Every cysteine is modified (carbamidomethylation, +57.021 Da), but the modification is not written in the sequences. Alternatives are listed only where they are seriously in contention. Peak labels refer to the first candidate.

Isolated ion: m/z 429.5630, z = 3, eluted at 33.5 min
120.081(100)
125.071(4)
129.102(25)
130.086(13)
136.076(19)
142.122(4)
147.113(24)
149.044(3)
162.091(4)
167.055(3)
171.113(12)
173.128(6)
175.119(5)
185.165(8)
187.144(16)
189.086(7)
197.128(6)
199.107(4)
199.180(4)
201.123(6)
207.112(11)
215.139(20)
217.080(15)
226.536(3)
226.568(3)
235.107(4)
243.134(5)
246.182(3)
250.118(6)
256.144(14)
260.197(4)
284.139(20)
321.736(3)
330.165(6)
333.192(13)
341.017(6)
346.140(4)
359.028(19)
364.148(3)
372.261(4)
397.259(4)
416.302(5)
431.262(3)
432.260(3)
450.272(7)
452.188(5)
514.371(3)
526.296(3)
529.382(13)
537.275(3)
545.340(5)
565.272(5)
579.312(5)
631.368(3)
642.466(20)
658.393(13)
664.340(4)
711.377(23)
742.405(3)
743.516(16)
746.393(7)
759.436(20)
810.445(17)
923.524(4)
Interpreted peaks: imm F (120.081); y(1)-H2O (129.102); y(1) (147.113); y(6) (711.377); y(7) (810.445); y(1)-NH3 (130.086); a(2) (207.112); internal SEI (330.165); internal GQEH (452.188); y(2) (260.197); b(3)-H2O (346.140); b(2) (235.107); y(8) (923.524); y(3) (397.259); y(4) (526.296); b(3) (364.148)
Peptide: FSEIVGQEHIK (confidence 99%)
Chemical formula: C58H91N15O18
Monoisotopic mass: 1285.6667 Da
Error: +0.4 ppm
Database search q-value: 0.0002
Protein: DNA polymerase III subunit gamma/tau (dnaX, H9UBJ8)
Residues: 13-23

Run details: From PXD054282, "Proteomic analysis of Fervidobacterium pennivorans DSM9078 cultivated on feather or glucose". Organism: Fervidobacterium pennivorans DSM 9078. The sample: strain: DSM 9078; genome: CP003260. Proteins were digested with trypsin. Acquisition instrument: Orbitrap Exploris 480.